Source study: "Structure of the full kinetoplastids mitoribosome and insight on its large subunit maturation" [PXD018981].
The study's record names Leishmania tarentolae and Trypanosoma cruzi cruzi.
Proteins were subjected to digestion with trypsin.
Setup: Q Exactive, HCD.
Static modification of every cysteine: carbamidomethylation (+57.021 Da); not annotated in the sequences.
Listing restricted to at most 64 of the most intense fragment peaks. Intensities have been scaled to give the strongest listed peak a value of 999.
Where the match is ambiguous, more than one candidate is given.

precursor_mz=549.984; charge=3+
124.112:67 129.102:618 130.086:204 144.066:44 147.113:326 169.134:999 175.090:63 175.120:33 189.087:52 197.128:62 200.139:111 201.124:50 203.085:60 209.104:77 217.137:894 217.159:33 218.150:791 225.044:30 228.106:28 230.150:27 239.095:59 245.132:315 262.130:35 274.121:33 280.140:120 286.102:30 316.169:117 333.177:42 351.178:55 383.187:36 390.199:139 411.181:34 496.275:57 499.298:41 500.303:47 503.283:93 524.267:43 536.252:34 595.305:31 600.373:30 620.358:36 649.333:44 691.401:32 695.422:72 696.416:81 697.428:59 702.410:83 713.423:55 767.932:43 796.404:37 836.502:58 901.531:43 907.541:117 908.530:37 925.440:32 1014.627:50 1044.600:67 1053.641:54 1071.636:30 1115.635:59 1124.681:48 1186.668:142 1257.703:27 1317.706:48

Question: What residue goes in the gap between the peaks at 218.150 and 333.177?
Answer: The gap comes to 115.027. The residue that fits is aspartate (D), residue mass 115.027.

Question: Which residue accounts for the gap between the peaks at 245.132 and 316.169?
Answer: The gap equals 71.037 and corresponds to alanine (A), which has a residue mass of 71.037.

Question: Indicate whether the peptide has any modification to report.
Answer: The answer is no.

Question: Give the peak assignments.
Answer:
y1-H2O	129.102
y1-NH3	130.086
y1	147.113
internal MA-CO	175.090
y2-H2O	200.139
y2-NH3	201.124
internal MA	203.085
internal AH	209.104
a2	217.137
y2	218.150
b2	245.132
internal MAA	274.121
internal AAH	280.140
b3	316.169
y3	333.177
internal AAHA	351.178
y4	390.199
internal MAAH	411.181
internal PLLGD	496.275
y5	503.283
b5	524.267
b6	595.305
y14++	702.410
y7	713.423
y15++	767.932
y10	1053.641
y11	1124.681

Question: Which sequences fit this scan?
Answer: IMAAHALRAPLLGDAK - confident, 99%

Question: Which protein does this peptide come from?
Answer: Pseudouridylate synthase RPUSD4, mitochondrial (LtaPh_0102800, A0A640K7I0, Leishmania tarentolae), residues 324 to 339.